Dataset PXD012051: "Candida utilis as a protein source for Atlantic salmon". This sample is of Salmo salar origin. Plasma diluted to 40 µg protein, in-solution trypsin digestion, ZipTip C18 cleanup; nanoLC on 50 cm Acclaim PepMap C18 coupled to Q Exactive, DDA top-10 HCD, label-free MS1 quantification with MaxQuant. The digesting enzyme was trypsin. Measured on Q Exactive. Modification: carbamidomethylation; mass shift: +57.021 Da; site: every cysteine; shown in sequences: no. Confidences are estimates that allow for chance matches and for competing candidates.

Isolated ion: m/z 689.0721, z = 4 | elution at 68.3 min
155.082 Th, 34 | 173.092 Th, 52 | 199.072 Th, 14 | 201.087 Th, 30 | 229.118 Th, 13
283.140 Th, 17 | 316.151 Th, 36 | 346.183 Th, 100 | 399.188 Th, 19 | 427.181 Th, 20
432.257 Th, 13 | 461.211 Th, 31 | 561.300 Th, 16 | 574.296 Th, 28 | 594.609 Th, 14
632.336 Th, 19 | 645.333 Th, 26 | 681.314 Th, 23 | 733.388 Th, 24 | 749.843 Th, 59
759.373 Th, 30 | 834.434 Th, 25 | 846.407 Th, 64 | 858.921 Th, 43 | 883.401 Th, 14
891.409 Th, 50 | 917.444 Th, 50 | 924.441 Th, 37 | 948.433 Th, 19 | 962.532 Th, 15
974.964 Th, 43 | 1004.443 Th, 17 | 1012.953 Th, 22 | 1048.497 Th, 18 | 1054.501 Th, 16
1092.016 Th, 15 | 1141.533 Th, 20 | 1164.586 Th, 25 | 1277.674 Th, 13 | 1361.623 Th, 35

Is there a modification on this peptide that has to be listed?
The answer is no.

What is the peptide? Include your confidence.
{"ATQSDLIENPWHGYSHASNAIDGNR": "99%"}

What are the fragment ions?
y3 (346.183) | y4 (461.211) | y5 (574.296) | y6 (645.333) | y7 (759.373) | y8 (846.407) | y9 (917.444) | y10 (1054.501) | y11 (1141.533) | y13 (1361.623) | y13^2+ (681.314) | y14^2+ (749.843) | y16^2+ (891.409) | y16^3+ (594.609) | y17^2+ (948.433) | y18^2+ (1012.953) | b2 (173.092) | y18-17^2+ (1004.443) | b2-18 (155.082) | b3-18 (283.140) | internal DL (229.118) | internal SDL (316.151)

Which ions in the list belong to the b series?
b2.

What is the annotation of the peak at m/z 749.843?
Ion y14^2+ is the peak at m/z 749.843: the last 14 residues (HGYSHASNAIDGNR), charge 2+.

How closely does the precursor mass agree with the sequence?
Referenced to the computed m/z of 689.0720, the error is +0.1 ppm.